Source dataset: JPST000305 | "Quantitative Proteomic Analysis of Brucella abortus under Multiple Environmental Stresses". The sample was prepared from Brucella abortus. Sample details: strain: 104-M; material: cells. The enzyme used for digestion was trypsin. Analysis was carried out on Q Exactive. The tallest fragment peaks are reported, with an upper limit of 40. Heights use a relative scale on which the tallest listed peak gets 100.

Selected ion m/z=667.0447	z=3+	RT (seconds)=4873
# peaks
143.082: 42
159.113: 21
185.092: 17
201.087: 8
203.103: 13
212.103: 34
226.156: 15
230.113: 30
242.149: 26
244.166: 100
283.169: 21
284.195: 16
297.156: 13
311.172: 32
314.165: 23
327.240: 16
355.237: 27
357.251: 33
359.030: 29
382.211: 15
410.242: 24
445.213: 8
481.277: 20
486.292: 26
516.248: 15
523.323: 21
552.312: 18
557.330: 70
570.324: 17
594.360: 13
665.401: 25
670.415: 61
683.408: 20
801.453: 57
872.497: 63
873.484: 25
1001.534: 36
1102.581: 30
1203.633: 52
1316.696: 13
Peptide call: AASVAGLLITTEAMIAELPK (very high)
PTMs: none
Theoretical neutral mass: 1998.1071 Da
Species: Brucella abortus
Fragment matches: 143.082: b2, 185.092: int TT-H2O, 201.087: int EA, 203.103: int TT, 212.103: b3-H2O, 226.156: y2-H2O, 230.113: b3, 242.149: int AGL, 244.166: y2, 284.195: int GLL, 311.172: b4-H2O, 357.251: y3, 382.211: b5-H2O, 445.213: int EAMI, 486.292: y4, 552.312: b7-H2O, 557.330: y5, 570.324: b7, 665.401: b8-H2O, 670.415: y6, 683.408: b8, 801.453: y7, 872.497: y8, 1001.534: y9, 1102.581: y10, 1203.633: y11